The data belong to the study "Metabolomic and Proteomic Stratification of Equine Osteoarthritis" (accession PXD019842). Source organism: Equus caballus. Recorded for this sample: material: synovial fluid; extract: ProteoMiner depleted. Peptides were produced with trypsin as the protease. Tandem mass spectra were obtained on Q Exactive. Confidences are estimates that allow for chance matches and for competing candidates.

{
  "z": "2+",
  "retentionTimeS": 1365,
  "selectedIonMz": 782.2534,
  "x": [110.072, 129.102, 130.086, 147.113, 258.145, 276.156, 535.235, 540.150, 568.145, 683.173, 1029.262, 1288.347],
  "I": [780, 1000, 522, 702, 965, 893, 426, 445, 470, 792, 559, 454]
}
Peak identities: 129.102 is y1-H2O, 258.145 is y2-H2O, 276.156 is y2, 683.173 is b6, 110.072 is immonium H, 147.113 is y1, 1029.262 is b9, 130.086 is y1-NH3, 568.145 is b5, 1288.347 is b12, 540.150 is a5, 535.235 is y5
Best hit: C[Pyro-carbamidomethyl]DGDHDC[Carbamidomethyl]ADGSDEK, outside chance, 35%
Observed mass: 1562.492 Da